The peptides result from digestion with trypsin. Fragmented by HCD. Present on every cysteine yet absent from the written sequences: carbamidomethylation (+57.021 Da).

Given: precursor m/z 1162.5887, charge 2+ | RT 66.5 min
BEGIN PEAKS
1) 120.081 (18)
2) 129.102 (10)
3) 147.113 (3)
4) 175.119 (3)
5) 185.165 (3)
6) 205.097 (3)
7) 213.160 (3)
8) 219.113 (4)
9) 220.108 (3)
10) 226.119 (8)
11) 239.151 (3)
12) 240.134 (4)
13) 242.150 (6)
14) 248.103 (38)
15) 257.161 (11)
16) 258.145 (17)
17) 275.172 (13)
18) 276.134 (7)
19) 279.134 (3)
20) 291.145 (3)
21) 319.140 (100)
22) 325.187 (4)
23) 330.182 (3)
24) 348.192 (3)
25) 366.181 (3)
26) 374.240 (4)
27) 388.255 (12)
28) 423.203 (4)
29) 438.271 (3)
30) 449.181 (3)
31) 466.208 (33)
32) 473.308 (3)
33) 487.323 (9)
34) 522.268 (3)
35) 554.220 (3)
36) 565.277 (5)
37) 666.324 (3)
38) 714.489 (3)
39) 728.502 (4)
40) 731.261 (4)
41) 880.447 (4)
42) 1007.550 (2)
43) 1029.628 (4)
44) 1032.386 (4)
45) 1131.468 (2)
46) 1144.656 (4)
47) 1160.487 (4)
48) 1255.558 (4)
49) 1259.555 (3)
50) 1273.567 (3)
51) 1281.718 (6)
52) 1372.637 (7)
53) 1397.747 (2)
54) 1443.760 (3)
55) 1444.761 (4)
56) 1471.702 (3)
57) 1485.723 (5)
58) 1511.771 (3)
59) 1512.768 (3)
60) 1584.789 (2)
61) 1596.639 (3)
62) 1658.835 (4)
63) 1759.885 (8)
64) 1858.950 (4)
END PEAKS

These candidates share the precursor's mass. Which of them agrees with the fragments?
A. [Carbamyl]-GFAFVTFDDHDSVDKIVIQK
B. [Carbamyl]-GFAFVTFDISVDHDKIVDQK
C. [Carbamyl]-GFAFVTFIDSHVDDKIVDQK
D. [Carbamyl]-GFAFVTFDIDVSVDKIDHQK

Option: A; peptide: [Carbamyl]-GFAFVTFDDHDSVDKIVIQK.

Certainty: 99%
Labelled peaks:
| m/z | ion |
|---|---|
| 147.113 | y1 |
| 275.172 | y2 |
| 388.255 | y3 |
| 487.323 | y4 |
| 728.502 | y6 |
| 1029.628 | y9 |
| 1144.656 | y10 |
| 1281.718 | y11 |
| 1511.771 | y13 |
| 1658.835 | y14 |
| 1759.885 | y15 |
| 880.447 | y15++ |
| 1858.950 | y16 |
| 248.103 | b2 |
| 319.140 | b3 |
| 466.208 | b4 |
| 565.277 | b5 |
| 666.324 | b6 |
| 129.102 | y1-H2O |
| 257.161 | y2-H2O |
| 258.145 | y2-NH3 |
| 220.108 | a2 |
| 291.145 | a3 |
| 185.165 | internal IV-CO |
| 213.160 | internal IV |
| 219.113 | internal FA |
| 242.150 | internal IQ |
| 330.182 | internal FVT-H2O |
| 348.192 | internal FVT |
| 366.181 | internal FAF |
| 120.081 | F immonium |
| 1512.768 | y13 iso1 |